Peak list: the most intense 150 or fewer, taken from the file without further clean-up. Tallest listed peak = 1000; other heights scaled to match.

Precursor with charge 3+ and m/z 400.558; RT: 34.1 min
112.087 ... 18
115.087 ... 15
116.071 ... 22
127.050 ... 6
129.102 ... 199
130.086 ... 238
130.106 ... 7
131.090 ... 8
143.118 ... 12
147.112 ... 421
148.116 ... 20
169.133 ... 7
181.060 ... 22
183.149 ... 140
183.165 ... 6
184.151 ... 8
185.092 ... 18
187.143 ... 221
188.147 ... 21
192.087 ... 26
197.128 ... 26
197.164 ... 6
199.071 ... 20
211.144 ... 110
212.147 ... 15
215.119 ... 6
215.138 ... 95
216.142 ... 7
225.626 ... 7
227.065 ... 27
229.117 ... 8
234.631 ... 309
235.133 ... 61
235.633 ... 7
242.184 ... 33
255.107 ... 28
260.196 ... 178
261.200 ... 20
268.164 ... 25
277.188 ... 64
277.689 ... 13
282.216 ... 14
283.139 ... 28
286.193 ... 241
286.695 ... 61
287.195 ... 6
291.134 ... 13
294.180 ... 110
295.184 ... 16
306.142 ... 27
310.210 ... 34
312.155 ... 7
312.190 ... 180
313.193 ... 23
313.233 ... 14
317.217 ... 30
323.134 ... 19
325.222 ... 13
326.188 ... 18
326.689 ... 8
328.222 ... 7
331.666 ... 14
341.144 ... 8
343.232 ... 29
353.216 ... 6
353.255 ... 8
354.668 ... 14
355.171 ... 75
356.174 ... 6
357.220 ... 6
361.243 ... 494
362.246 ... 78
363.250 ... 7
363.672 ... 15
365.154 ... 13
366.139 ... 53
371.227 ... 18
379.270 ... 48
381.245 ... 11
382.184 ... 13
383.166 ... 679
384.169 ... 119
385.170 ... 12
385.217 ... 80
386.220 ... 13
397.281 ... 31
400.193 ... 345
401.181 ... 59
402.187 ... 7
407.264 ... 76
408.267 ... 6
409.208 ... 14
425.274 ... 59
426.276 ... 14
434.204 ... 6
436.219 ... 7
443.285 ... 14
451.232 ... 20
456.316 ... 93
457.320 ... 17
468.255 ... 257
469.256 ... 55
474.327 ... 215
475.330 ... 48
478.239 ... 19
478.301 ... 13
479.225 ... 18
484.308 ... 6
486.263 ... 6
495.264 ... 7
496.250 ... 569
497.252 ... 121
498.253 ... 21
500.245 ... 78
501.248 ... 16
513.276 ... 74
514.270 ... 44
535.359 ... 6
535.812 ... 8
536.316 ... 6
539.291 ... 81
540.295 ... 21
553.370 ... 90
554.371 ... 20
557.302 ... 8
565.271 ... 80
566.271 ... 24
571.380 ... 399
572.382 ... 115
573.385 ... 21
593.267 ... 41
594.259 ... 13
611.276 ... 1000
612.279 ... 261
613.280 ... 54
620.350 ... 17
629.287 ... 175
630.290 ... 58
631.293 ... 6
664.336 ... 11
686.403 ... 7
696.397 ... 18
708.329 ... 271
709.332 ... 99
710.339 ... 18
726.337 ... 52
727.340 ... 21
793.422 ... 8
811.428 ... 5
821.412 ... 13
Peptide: EDRIDPLTLK
Confidence: 0.99
Not ruled out: none
Modifications: none
Theoretical neutral mass: 1198.6558 Da
Matched intensity: 77%
Bonds covered: 8 of 9
Protein match: BBSome complex member BBS1 (BBS1, Q8NFJ9)
Precursor neutral mass: 1198.652 Da
Matched peaks:
m/z 147.112: y1
m/z 260.196: y2
m/z 361.243: y3
m/z 474.327: y4
m/z 571.380: y5
m/z 286.193: y5(2+)
m/z 686.403: y6
m/z 478.301: y8(2+)
m/z 535.812: y9(2+)
m/z 629.287: b5
m/z 726.337: b6
m/z 363.672: b6(2+)
m/z 129.102: y1-H2O
m/z 130.086: y1-NH3
m/z 242.184: y2-H2O
m/z 343.232: y3-H2O
m/z 456.316: y4-H2O
m/z 553.370: y5-H2O
m/z 277.188: y5-H2O(2+)
m/z 227.065: b2-H2O
m/z 383.166: b3-H2O
m/z 192.087: b3-H2O(2+)
m/z 496.250: b4-H2O
m/z 611.276: b5-H2O
m/z 306.142: b5-H2O(2+)
m/z 708.329: b6-H2O
m/z 354.668: b6-H2O(2+)
m/z 821.412: b7-H2O
m/z 183.149: int PL-CO
m/z 187.143: int LT-CO
m/z 197.128: int LT-H2O
m/z 211.144: int PL
m/z 215.138: int LT
m/z 229.117: int ID
m/z 294.180: int PLT-H2O
m/z 310.210: int LTL-H2O
m/z 312.190: int PLT
m/z 328.222: int LTL
m/z 385.217: int DRI
m/z 425.274: int PLTL
m/z 500.245: int DRID
m/z 112.087: imm(R-NH3)
m/z 130.106: y1-H2O 13C
m/z 131.090: y1-NH3 13C
m/z 148.116: y1 13C
m/z 184.151: int PL-CO 13C
m/z 188.147: int LT-CO 13C
m/z 212.147: int PL 13C
m/z 216.142: int LT 13C
m/z 261.200: y2 13C
m/z 277.689: y5-H2O(2+) 13C
m/z 286.695: y5(2+) 13C
m/z 287.195: y5(2+) 13C2
m/z 295.184: int PLT-H2O 13C
m/z 313.193: int PLT 13C
m/z 362.246: y3 13C
m/z 363.250: y3 13C2
m/z 384.169: b3-H2O 13C
m/z 385.170: b3-H2O 13C2
m/z 386.220: int DRI 13C
m/z 426.276: int PLTL 13C
m/z 457.320: y4-H2O 13C
m/z 475.330: y4 13C
m/z 497.252: b4-H2O 13C
m/z 498.253: b4-H2O 13C2
m/z 501.248: int DRID 13C
m/z 536.316: y9(2+) 13C
m/z 554.371: y5-H2O 13C
m/z 572.382: y5 13C
m/z 573.385: y5 13C2
m/z 612.279: b5-H2O 13C
m/z 613.280: b5-H2O 13C2
m/z 630.290: b5 13C
m/z 631.293: b5 13C2
m/z 709.332: b6-H2O 13C
m/z 710.339: b6-H2O 13C2
m/z 727.340: b6 13C

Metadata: Species sampled: Homo sapiens. The digestion used trypsin. Ion dissociation was performed by HCD.